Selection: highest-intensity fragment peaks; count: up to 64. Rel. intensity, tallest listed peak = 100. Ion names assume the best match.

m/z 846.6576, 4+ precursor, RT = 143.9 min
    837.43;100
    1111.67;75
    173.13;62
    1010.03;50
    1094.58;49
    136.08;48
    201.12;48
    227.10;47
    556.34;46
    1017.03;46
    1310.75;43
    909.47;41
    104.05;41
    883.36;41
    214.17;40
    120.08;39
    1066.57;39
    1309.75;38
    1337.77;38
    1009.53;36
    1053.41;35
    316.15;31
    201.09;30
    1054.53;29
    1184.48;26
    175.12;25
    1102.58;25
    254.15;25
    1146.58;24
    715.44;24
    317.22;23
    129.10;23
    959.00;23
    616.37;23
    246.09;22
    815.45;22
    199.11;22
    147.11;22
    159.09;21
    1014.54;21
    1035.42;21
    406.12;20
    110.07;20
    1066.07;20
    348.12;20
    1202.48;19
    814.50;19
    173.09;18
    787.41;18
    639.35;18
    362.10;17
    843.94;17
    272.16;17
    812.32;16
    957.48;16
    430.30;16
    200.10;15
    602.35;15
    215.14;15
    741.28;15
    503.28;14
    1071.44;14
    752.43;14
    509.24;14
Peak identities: 104.05: imm M, 110.07: imm H, 129.10: y(1)-H2O, 147.11: y(1), 173.09: a(2), 201.09: b(2), 254.15: internal GLT-H2O, 272.16: internal GLT, 317.22: y(3), 348.12: b(3), 430.30: y(4), 616.37: y(6), 787.41: y(15) 2+, 815.45: y(8), 843.94: y(16) 2+, 909.47: y(17) 2+, 959.00: y(18) 2+, 1009.53: y(19) 2+, 1010.03: y(19) 2+ M+1, 1066.07: y(20) 2+, 1066.57: y(20) 2+ M+1, 1094.58: y(21) 2+
Rank 1: AEM[Oxidation]MQVM[Oxidation]DDIGLTVMLGHHEVAQAQGEIGIK 0.65; alternatively AEM[Oxidation]M[Oxidation]QVMDDIGLTVMLGHHEVAQAQGEIGIK 0.30
The doubt is over which residue is modified.

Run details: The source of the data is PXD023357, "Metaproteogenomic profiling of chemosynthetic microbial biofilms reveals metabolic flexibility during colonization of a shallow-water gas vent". Metaproteogenomic study of filamentous chemosynthetic microbial biofilms at a shallow-water CO2/H2S gas vent, comparing a young biofilm (grown 4 days on glass slides) with an established filament community on rocks. One sample of each stage was analysed by label-free metaproteomics, with metagenomes used for protein identification. The proteins underwent trypsin digestion.